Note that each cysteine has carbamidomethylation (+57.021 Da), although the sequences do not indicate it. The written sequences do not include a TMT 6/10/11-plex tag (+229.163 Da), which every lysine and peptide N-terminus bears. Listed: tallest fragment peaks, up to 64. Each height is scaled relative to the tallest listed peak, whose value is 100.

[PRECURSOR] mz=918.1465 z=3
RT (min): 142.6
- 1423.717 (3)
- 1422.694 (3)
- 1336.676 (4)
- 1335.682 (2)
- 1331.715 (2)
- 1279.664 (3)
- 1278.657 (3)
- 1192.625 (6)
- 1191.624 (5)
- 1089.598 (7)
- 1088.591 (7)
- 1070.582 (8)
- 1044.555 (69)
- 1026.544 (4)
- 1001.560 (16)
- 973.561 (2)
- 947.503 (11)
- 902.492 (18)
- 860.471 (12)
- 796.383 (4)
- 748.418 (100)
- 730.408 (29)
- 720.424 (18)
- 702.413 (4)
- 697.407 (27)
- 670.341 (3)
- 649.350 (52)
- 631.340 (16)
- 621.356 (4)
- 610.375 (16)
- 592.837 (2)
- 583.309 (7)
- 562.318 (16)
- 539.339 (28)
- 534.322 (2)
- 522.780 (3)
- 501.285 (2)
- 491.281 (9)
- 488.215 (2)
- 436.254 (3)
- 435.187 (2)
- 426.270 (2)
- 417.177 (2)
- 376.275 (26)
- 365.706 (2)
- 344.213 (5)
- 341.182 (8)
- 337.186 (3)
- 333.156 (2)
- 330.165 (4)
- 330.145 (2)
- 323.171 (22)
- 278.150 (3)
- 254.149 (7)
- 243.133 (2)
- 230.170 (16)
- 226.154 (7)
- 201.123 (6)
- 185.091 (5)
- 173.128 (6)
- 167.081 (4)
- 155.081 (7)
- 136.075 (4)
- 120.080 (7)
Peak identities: 120.080 imm. F, 136.075 imm. Y, 155.081 internal-PG, 167.081 internal-PS-H2O, 173.128 internal-SL-CO, 185.091 internal-PS, 201.123 internal-SL, 230.170 whole tag, 243.133 internal-LE, 254.149 internal-VPG, 330.165 internal-SLE, 341.182 internal-SVPG, 344.213 b1+, 376.275 y1+, 435.187 internal-PSYS, 491.281 b2+, 522.780 y7++, 534.322 a3+, 539.339 y2+, 562.318 b3+, 583.309 internal-PGVSLE, 610.375 y3+, 621.356 a4+, 631.340 b4-H2O+, 649.350 b4+, 697.407 y4+, 720.424 a5+, 730.408 b5-H2O+, 748.418 b5+, 860.471 y5+, 902.492 b7+, 947.503 y6+, 973.561 a8+, 1001.560 b8+, 1026.544 y7-H2O+, 1044.555 y7+, 1070.582 b9-H2O+, 1088.591 b9+, 1089.598 b9+ isotope, 1191.624 y8+, 1192.625 y8+ isotope, 1278.657 y9+, 1279.664 y9+ isotope, 1335.682 y10+, 1336.676 y10+ isotope
Rank 1: NFASVPGVSLESGSFPSYSAYK
Probability correct: 99%
Elemental formula: C121[13C]8H192N26[15N]2O38
Theoretical neutral mass: 2751.4161 Da
Precursor error: +0.6 ppm
Share of listed intensity explained: 89%
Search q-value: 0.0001
Protein: Collagen type XII alpha 1 chain (COL12A1, A0ABI7XGY5)
Residues: 2532-2553
Species: Felis catus
Neutral mass: 2751.418 Da
Residues whose order the peaks leave open: P6-G7, L10-S12

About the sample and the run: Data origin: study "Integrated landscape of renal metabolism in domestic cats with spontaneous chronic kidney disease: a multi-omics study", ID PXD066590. Taxon: Felis catus. Recorded for this sample: material: kidney medulla. The proteins were cleaved with trypsin. The experiment used Orbitrap Fusion Lumos as its mass spectrometer.